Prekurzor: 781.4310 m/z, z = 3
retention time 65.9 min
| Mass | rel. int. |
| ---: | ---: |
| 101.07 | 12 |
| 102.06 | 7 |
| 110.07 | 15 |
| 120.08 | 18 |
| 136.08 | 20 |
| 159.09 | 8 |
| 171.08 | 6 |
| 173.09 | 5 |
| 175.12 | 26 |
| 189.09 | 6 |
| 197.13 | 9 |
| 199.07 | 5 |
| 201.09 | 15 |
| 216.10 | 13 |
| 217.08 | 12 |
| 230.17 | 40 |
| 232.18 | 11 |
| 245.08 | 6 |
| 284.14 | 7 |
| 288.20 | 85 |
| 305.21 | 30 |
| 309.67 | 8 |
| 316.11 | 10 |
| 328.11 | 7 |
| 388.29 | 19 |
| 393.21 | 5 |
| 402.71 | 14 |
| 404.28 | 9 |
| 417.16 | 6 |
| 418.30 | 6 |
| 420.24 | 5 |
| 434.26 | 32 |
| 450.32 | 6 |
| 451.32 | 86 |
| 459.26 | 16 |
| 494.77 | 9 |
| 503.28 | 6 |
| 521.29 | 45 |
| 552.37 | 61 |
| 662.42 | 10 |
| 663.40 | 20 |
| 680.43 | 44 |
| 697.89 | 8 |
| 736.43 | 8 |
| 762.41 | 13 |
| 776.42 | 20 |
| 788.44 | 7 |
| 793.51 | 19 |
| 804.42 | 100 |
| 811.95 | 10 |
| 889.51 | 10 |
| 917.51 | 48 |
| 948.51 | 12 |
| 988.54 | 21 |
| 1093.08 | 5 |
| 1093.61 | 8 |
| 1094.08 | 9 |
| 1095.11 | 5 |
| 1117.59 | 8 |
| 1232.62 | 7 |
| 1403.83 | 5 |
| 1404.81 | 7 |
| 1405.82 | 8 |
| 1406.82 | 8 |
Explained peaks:
102.06,Imm-E
120.08,Imm-F
175.12,y1
288.20,y2
305.21,whole tag
434.26,b1
697.89,b7++
762.41,b8++
811.95,b9++
948.51,y8
Best hit: [+304.2071]-EK[+304.2071]INGEDEVFIGDIR
Probability: 90%
Modified residues: a TMTpro tag on the N-terminus and a TMTpro tag on K2; Error: -2.7 ppm; Explained intensity: 21%; Cleavages seen: 6 of 14; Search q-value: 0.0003; Neutral mass: 2341.271 Da; Residues the ladder does not order: K2-D7, F10-D13

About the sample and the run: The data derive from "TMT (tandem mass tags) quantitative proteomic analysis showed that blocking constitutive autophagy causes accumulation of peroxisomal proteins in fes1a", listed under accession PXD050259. The sample was taken from Arabidopsis thaliana. Experimental condition: material: seedlings; medium: MS solid medium. Digested with trypsin. How were the spectra acquired? On Q Exactive HF, using HCD.